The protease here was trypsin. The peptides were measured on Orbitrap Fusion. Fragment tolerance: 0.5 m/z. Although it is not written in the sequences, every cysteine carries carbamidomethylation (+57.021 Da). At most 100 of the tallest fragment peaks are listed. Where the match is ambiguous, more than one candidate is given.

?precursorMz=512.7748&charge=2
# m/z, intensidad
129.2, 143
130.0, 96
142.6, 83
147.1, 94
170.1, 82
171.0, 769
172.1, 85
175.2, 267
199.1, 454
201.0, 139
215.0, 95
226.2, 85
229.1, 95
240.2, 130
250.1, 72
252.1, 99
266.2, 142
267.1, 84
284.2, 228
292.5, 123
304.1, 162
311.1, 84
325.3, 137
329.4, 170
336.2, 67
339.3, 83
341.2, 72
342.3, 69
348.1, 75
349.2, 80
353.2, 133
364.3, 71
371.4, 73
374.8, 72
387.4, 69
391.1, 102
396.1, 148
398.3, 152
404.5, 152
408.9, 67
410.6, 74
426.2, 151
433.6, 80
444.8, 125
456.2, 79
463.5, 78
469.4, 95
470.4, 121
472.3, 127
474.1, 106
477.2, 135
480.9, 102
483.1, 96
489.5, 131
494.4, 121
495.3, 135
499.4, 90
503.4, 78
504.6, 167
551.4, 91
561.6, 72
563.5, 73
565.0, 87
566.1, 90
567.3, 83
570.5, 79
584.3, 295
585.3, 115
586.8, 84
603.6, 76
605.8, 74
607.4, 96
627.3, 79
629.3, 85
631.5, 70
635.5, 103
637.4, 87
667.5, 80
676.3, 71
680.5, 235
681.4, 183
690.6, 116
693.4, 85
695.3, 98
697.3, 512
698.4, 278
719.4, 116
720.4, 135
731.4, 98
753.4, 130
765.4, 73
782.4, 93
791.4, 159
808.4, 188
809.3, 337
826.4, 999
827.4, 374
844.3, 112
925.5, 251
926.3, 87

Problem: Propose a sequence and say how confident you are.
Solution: VVELDANHK
Confidence: 99%

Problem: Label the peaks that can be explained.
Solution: y1 (147.1), a2 (171.0), b2 (199.1), y2-H2O (266.2), y2 (284.2), y6(2+) (349.2), y3 (398.3), y5 (584.3), y5 iso1 (585.3), b6 (627.3), y6 (697.3), y6 iso1 (698.4), y7-H2O (808.4), y7 (826.4), y7 iso1 (827.4), y8 (925.5), y8 iso1 (926.3)

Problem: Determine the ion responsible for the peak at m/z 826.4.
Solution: The signal at m/z 826.4 corresponds to y7, namely the last 7 residues (ELDANHK), charge 1+.

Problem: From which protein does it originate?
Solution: Glutathione S-transferase U18 (GSTU18, Q9FUS9), residues 173 to 181; number of other genes with the same peptide: 2.

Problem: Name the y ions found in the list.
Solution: y1, y2, y3, y5, y6, y7 and y8.

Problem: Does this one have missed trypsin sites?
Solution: None were missed.